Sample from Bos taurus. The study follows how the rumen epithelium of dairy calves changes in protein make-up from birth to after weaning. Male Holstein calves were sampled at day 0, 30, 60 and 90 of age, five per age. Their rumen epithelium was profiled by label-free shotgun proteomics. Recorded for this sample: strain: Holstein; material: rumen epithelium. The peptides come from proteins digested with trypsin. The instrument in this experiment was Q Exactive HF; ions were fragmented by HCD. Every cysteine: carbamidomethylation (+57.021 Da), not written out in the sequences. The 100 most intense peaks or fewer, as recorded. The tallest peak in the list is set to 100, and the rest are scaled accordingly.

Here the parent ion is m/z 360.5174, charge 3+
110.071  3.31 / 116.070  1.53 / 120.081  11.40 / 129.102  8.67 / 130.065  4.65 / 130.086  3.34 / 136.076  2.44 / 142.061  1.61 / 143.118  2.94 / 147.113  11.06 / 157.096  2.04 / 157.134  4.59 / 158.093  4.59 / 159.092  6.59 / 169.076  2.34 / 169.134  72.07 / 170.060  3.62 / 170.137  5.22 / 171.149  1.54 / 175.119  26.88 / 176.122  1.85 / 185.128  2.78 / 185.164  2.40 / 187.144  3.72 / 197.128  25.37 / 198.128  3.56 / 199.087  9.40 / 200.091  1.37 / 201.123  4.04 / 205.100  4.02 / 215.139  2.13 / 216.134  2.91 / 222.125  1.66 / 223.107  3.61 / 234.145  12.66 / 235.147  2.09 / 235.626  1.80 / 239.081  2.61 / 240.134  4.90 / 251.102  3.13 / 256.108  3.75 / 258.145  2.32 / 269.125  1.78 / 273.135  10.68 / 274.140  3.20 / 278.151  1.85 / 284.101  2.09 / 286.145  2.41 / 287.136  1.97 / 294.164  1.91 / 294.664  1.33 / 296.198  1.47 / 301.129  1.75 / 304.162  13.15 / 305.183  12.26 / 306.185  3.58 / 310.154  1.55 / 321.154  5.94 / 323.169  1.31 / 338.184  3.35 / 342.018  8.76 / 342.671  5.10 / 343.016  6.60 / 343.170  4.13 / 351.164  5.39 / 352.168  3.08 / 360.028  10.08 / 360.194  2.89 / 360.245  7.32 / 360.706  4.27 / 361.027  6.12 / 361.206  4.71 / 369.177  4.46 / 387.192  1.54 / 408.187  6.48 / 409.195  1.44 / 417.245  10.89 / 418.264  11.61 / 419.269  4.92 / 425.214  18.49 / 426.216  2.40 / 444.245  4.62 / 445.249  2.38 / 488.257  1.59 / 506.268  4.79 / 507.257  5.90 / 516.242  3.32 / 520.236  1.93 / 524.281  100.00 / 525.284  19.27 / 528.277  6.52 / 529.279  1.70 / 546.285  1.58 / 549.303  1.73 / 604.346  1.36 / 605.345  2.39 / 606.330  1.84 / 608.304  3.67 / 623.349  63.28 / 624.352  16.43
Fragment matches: y1 (175.119), y2 (304.162), immonium F (120.081), y3 (417.245), y4-H2O (528.277), b2-H2O (240.134), y1-NH3 (158.093), b3-H2O (369.177), b4-H2O (516.242), b2 (258.145), y2-NH3 (287.136), y1 iso1 (176.122), y4-H2O iso1 (529.279), y4 (546.285), b3 (387.192)
Possible peptides:
#1 EKEFEIER	90%
Modifications: none
Formula: C47H74N12O17
Theoretical neutral mass: 1078.5295 Da
Bond coverage: 6 of 7
Source protein: Desmoplakin (DSP, E1BKT9)
Residues: 1176-1183
Measured neutral mass: 1078.530 Da
Order taken from the database: E1-K2